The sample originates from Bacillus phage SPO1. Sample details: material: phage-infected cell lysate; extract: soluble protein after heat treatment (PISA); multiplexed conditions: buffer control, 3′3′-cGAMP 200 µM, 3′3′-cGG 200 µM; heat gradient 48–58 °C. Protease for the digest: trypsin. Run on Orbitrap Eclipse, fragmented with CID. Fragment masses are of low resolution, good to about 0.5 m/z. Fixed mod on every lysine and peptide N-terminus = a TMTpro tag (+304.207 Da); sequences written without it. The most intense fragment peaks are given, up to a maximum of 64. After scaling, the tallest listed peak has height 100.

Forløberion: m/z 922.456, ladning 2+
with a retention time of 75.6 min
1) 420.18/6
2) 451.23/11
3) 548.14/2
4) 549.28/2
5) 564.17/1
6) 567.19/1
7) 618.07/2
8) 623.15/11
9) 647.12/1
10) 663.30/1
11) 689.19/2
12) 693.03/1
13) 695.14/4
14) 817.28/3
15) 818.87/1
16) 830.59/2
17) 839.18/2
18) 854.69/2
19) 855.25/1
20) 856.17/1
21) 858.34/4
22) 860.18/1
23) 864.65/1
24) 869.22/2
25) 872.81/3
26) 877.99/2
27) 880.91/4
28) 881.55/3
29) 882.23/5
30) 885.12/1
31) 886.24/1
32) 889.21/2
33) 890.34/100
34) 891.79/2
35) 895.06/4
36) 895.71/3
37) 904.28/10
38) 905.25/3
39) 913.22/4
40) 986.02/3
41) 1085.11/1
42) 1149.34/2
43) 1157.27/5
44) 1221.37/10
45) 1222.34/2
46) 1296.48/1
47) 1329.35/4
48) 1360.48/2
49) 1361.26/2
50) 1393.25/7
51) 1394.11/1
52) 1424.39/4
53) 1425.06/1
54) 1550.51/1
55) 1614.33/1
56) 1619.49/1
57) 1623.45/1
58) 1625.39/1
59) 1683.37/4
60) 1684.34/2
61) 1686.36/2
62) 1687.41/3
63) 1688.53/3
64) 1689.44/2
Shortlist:
  DFQYTM(ox)DGDK - high, 99%
Explained intensity: 23%
Backbone bonds with an ion: 5 of 9
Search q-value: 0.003
Assigned peaks:
1) 420.18/6 [b1]
2) 451.23/11 [y1]
3) 548.14/2 [y2-H2O]
4) 549.28/2 [unassigned]
5) 564.17/1 [unassigned]
6) 567.19/1 [unassigned]
7) 618.07/2 [unassigned]
8) 623.15/11 [y3]
9) 647.12/1 [unassigned]
10) 663.30/1 [unassigned]
11) 689.19/2 [unassigned]
12) 693.03/1 [unassigned]
13) 695.14/4 [b3]
14) 817.28/3 [unassigned]
15) 818.87/1 [unassigned]
16) 830.59/2 [unassigned]
17) 839.18/2 [unassigned]
18) 854.69/2 [unassigned]
19) 855.25/1 [unassigned]
20) 856.17/1 [unassigned]
21) 858.34/4 [b4]
22) 860.18/1 [unassigned]
23) 864.65/1 [unassigned]
24) 869.22/2 [unassigned]
25) 872.81/3 [unassigned]
26) 877.99/2 [unassigned]
27) 880.91/4 [unassigned]
28) 881.55/3 [unassigned]
29) 882.23/5 [unassigned]
30) 885.12/1 [unassigned]
31) 886.24/1 [unassigned]
32) 889.21/2 [unassigned]
33) 890.34/100 [unassigned]
34) 891.79/2 [unassigned]
35) 895.06/4 [unassigned]
36) 895.71/3 [unassigned]
37) 904.28/10 [unassigned]
38) 905.25/3 [unassigned]
39) 913.22/4 [prec-H2O^2]
40) 986.02/3 [unassigned]
41) 1085.11/1 [unassigned]
42) 1149.34/2 [unassigned]
43) 1157.27/5 [unassigned]
44) 1221.37/10 [b7]
45) 1222.34/2 [b7 isotope]
46) 1296.48/1 [unassigned]
47) 1329.35/4 [unassigned]
48) 1360.48/2 [unassigned]
49) 1361.26/2 [unassigned]
50) 1393.25/7 [b9]
51) 1394.11/1 [b9 isotope]
52) 1424.39/4 [y9]
53) 1425.06/1 [unassigned]
54) 1550.51/1 [unassigned]
55) 1614.33/1 [unassigned]
56) 1619.49/1 [unassigned]
57) 1623.45/1 [unassigned]
58) 1625.39/1 [unassigned]
59) 1683.37/4 [unassigned]
60) 1684.34/2 [unassigned]
61) 1686.36/2 [unassigned]
62) 1687.41/3 [unassigned]
63) 1688.53/3 [unassigned]
64) 1689.44/2 [unassigned]